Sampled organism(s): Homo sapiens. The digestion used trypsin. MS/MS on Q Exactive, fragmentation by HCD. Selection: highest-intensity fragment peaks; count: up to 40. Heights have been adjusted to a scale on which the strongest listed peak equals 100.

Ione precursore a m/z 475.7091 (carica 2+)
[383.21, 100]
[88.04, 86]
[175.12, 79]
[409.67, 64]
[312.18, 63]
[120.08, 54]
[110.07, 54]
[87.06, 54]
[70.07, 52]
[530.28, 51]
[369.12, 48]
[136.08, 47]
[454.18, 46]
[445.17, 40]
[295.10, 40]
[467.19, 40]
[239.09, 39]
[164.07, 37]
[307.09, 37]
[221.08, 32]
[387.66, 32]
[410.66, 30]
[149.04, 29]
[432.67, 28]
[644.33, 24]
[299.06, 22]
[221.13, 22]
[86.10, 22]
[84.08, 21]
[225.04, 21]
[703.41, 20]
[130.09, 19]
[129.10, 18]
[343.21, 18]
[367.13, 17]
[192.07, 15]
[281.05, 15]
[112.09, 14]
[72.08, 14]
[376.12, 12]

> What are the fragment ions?
* 175.12 = y1 +R
* 312.18 = y2 +H
* 383.21 = y3 +A
* 530.28 = y4 +F
* 644.33 = y5 +N
* 192.07 = b1 +[+27.9949]-Y
* 307.09 = b2 +D
* 164.07 = a1
* 467.19 = precursor-NH3++
* 87.06 = imm N
* 88.04 = imm D
* 110.07 = imm H
* 112.09 = imm R-NH3
* 120.08 = imm F
* 136.08 = imm Y

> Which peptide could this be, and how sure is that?
[+27.9949]-YDNFAHR - 0.90